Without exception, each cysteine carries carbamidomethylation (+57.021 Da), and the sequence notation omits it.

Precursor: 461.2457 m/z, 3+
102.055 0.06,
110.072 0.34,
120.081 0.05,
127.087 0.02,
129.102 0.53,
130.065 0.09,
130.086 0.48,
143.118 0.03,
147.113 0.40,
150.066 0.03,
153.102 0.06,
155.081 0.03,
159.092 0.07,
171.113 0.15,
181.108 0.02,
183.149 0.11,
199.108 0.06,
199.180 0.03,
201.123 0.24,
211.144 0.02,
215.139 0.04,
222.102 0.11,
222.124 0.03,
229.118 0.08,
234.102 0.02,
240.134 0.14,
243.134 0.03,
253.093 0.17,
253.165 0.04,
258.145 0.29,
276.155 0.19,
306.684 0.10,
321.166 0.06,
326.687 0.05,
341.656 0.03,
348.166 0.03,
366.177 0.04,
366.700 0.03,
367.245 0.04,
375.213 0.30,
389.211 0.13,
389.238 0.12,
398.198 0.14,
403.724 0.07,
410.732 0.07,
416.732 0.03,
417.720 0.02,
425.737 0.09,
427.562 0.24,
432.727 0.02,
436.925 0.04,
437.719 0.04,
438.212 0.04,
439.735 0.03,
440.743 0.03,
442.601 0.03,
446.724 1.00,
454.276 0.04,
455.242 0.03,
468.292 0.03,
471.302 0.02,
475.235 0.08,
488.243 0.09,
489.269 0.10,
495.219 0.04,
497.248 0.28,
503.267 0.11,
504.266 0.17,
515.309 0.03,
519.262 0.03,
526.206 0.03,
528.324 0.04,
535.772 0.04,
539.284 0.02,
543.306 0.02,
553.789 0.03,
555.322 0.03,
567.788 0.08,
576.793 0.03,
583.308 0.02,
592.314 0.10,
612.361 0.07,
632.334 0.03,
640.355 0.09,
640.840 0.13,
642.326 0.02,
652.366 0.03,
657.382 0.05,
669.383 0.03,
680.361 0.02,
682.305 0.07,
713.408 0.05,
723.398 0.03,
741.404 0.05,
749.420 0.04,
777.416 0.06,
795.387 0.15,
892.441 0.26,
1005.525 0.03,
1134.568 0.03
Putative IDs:
1. TPIRSWHDIEK	99%
Monoisotopic mass: 1380.7150 Da | Matched intensity: 47% | Cleavages seen: 10 of 10 | Precursor neutral mass: 1380.715 Da
What each peak is: 129.102 y1-H2O, 130.086 y1-NH3, 147.113 y1, 110.072 immonium H, 258.145 y2-H2O, 497.248 b8 2+, 427.562 y10 3+, 276.155 y2, 504.266 y4, 171.113 a2, 640.840 y10 2+, 389.238 y3, 592.314 y9 2+, 640.355 int PIRSW, 488.243 b8-H2O 2+, 159.092 immonium W, 321.166 y5 2+, 102.055 immonium E, 777.416 int PIRSWH, 199.108 b2, 713.408 a6, 741.404 b6, 495.219 int HDIE, 367.245 int PIR, 366.177 int HDI, 454.276 int PIRS, 535.772 y8 2+, 439.735 b7 2+, 526.206 int SWHD, 555.322 b5, 468.292 b4, 723.398 b6-H2O, 553.789 b9 2+, 455.242 p-H2O 3+, 583.308 y9-H2O 2+, 543.306 int IRSW

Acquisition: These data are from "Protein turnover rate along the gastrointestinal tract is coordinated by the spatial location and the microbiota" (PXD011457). The sample derives from Mus musculus. The study measures protein turnover and expression of intestinal epithelial cell proteins in mice by in vivo stable isotope labelling over time. Five intestinal segments are compared, and germ-free mice are compared with conventionally raised mice. Epithelial cells were lysed in boiling SDS buffer, digested with LysC by FASP and fractionated by SAX into pH fractions. Mucus samples were prepared by FASP with guanidinium chloride. Analysis was by nanoLC-MS/MS on a Q Exactive. The sample: fraction: SAX fraction pH 11. Fragmented using HCD.